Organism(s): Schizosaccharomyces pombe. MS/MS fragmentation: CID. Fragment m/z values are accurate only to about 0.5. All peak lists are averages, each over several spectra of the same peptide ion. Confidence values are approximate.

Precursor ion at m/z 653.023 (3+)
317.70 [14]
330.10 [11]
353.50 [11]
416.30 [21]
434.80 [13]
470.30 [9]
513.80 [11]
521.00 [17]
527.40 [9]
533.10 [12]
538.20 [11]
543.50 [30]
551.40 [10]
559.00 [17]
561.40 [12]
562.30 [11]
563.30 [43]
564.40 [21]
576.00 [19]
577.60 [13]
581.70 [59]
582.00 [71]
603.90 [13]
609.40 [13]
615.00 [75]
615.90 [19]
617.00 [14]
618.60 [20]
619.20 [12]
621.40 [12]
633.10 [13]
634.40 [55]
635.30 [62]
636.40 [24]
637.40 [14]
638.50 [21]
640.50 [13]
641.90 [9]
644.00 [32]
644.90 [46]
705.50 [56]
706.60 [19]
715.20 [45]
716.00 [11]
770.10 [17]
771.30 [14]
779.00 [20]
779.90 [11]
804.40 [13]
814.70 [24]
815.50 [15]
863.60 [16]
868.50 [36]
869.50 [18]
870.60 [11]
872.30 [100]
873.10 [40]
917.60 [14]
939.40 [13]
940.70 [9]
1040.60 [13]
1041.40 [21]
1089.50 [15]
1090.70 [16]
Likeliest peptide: DVDAQKFITAYAAFLKR 99%
Chemical formula: C91H141N23O25
Theoretical neutral mass: 1956.0469 Da
Matched intensity: 48%
Cleavages seen: 13 of 16
Protein: Small ribosomal subunit protein eS19A (rps1901, P58234)
Residues: 8-24
Matched peaks:
mz,ion
317.70,y5++
330.10,b3
416.30,y3
470.30,y8++
521.00,y9++
563.30,y4
564.40,y4 isotope
577.60,y10++
582.00,y15+++
615.00,y16+++
634.40,y5
705.50,y6
706.60,y6 isotope
715.20,y12++
779.00,y13++
804.40,b7
814.70,y14++
868.50,y7
869.50,y7 isotope
872.30,y15++
1040.60,y9
1089.50,b10